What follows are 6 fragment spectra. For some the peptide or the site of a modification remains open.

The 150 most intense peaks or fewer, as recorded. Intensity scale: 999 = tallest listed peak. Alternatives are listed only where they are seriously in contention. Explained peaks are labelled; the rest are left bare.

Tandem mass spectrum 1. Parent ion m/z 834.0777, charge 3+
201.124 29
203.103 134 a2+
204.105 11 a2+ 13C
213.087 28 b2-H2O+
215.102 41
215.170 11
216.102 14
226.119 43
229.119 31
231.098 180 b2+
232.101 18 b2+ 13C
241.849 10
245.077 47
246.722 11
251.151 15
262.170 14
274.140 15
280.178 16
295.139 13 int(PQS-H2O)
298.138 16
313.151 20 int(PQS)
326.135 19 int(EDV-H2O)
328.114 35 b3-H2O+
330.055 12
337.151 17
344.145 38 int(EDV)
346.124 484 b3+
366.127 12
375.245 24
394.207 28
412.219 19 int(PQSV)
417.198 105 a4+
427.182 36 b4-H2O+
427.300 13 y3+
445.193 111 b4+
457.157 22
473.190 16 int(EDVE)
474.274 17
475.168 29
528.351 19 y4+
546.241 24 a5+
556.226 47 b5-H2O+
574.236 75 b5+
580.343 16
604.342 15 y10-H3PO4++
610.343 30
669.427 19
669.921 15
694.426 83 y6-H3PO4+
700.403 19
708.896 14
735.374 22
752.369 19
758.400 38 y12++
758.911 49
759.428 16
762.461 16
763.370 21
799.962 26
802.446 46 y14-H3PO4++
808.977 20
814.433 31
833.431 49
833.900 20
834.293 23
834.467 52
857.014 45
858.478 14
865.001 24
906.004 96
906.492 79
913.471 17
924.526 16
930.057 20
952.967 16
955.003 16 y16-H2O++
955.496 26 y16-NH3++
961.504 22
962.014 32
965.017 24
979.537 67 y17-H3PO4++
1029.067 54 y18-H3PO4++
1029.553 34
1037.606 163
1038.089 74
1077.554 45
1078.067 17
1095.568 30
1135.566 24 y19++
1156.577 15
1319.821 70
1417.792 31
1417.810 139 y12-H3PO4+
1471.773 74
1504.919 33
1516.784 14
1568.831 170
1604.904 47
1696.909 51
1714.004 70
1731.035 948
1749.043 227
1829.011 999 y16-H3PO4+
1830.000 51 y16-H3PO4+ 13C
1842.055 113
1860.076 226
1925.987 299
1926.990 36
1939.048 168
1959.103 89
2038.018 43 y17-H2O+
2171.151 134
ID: TEDVEPQSVPLLAR(+6)S(ph)PS(ph)TNR(+6)K(+4) (confidence 85%) / TEDVEPQS(ph)VPLLAR(+6)S(ph)PSTNR(+6)K(+4) (confidence 5%)
Localization is not certain.
Chemical formula: C86[13C]12H164[2H]4N30O41P2 | Matched intensity: 40%

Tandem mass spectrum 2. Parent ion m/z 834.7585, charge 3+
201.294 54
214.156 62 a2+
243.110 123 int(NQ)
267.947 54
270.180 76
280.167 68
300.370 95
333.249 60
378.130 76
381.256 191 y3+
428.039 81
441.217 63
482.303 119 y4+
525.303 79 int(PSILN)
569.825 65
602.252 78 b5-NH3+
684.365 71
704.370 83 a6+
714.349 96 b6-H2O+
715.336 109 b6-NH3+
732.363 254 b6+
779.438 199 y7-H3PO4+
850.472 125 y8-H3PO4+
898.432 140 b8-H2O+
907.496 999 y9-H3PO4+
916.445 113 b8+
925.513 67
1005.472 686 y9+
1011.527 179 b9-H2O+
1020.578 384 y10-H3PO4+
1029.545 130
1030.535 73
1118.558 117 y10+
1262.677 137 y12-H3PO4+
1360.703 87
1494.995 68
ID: QLTEM(ox)LPSILNQLGADS(ph)LTSLR(+6) (confidence 85%)
Chemical formula: C97[13C]6H179N28O39PS | Matched intensity: 78%

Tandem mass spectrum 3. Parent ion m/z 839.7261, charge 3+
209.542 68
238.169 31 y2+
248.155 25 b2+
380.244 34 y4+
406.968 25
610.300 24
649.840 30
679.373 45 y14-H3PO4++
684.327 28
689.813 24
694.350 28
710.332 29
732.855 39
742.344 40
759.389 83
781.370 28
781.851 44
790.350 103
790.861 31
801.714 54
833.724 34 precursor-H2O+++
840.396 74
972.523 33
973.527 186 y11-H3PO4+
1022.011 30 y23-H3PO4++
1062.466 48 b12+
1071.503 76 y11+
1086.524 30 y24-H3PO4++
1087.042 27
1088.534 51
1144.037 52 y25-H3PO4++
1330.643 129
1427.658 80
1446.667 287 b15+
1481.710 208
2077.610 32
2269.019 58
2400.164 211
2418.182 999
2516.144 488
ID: K(+4)DEGEGAAGAGDHK(+4)DPS(ph)LGAGEAASK(+4) (confidence 90%)
Chemical formula: C98H146[2H]12N31O44P | Matched intensity: 22%

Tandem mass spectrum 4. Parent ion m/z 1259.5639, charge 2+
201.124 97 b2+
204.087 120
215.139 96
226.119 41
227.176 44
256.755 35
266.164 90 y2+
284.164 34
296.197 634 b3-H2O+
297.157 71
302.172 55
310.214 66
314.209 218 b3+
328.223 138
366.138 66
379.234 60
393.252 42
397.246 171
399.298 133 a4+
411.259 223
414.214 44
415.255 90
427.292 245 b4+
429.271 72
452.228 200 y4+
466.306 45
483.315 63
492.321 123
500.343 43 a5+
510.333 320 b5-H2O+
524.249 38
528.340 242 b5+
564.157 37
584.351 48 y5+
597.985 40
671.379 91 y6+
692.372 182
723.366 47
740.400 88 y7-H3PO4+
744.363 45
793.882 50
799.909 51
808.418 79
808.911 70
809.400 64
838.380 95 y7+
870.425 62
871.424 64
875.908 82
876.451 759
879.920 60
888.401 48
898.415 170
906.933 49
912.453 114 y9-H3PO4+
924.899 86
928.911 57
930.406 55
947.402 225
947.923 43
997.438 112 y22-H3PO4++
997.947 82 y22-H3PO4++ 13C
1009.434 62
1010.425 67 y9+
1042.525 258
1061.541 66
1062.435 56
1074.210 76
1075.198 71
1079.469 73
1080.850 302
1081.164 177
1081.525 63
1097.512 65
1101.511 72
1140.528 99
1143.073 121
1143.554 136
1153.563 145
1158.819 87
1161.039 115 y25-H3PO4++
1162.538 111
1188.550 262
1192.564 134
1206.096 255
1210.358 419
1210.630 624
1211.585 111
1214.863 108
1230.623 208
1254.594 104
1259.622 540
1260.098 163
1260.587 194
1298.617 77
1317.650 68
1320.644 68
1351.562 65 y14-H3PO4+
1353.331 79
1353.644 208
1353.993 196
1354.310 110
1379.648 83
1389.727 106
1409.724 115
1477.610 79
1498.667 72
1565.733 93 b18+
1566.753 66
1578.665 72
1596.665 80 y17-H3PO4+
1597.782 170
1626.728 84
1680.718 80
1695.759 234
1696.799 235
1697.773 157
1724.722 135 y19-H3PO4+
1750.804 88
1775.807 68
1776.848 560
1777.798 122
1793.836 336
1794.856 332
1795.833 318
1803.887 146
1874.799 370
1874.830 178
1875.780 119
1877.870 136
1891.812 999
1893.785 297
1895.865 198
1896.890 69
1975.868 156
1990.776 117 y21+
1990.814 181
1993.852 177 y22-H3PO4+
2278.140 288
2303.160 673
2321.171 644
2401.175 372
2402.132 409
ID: VTLLTPAGATGSGGGTS(ph)GDS(ph)SK(+4)GEDK(+4) (confidence 50%) / VTLLTPAGATGS(ph)GGGTSGDS(ph)SK(+4)GEDK(+4) (confidence 15%) / VTLLTPAGATGSGGGT(ph)SGDS(ph)SK(+4)GEDK(+4) (confidence 15%) / VTLLTPAGAT(ph)GSGGGTSGDS(ph)SK(+4)GEDK(+4) (confidence 10%)
Localization is not certain.

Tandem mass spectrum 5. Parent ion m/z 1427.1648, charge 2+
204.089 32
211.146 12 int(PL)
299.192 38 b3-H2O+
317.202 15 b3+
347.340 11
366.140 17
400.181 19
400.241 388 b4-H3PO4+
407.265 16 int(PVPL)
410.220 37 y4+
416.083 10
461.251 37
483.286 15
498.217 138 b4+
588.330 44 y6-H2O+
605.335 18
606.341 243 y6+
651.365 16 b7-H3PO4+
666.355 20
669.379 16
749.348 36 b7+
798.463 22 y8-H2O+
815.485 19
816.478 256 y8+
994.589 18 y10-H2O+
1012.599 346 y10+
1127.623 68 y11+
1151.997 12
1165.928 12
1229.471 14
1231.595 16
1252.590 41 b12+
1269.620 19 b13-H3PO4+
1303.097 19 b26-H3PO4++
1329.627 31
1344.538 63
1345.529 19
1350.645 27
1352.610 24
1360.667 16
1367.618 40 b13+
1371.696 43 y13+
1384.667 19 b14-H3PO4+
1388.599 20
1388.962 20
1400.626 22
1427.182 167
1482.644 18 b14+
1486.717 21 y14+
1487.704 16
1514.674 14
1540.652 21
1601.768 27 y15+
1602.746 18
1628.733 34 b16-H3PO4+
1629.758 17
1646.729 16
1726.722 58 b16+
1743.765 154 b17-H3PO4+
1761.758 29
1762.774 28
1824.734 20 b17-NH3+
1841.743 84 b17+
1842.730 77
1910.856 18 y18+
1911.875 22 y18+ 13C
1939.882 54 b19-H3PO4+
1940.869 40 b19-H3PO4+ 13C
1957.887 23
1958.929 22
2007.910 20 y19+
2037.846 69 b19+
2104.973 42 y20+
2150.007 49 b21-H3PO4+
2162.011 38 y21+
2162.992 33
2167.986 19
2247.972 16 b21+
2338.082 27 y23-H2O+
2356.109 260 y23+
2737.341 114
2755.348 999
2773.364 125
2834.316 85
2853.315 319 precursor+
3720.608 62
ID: GPR(+6)T(ph)PPGPPPPDDDEDDPVPLPVSGDK(+4) (confidence 99%)
Chemical formula: C114[13C]6H180[2H]4N31O47P | Matched intensity: 58%

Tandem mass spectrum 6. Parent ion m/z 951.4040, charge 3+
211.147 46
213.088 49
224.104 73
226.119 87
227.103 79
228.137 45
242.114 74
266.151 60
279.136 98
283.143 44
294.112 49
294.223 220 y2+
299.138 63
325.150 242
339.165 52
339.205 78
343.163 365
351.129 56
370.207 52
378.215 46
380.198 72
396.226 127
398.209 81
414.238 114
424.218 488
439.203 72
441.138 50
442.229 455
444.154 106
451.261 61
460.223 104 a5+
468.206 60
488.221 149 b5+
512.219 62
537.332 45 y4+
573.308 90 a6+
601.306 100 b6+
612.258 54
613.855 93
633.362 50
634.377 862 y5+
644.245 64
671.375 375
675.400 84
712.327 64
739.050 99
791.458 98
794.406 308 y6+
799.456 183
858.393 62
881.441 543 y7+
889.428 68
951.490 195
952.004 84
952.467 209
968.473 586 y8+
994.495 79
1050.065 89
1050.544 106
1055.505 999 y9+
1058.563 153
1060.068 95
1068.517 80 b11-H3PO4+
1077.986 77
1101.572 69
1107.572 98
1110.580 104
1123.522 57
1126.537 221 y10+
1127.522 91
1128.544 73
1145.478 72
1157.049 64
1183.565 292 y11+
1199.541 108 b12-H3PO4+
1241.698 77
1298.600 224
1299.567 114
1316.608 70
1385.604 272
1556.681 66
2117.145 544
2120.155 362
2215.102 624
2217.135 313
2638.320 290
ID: GMEGLIS(ph)PTEAMGNSNGASSSC(cam)PGWLR(+6) (confidence 80%) / GMEGLISPT(ph)EAMGNSNGASSSC(cam)PGWLR(+6) (confidence 5%)
Localization is not certain.

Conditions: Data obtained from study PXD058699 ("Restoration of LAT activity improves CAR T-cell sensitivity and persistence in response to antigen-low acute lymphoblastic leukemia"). Source species: Homo sapiens. The study asks why CD22BBz CAR T-cells respond poorly to antigen-low leukemia, using SILAC phosphoproteomics. CD22BBz CAR Jurkat cells were co-incubated for 15 minutes with NALM6 cells expressing wild-type or low CD22. Heavy and light CAR-Jurkat cells were mixed per replicate, with label-flip in two of four replicates. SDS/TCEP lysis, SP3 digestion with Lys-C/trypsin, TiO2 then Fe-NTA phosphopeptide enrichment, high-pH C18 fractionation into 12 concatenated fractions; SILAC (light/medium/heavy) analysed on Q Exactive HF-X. Peptides were produced with trypsin as the protease. The experiment used Q Exactive HF-X as its mass spectrometer. Fragments with a clear isotope pattern were recalculated as singly charged ions.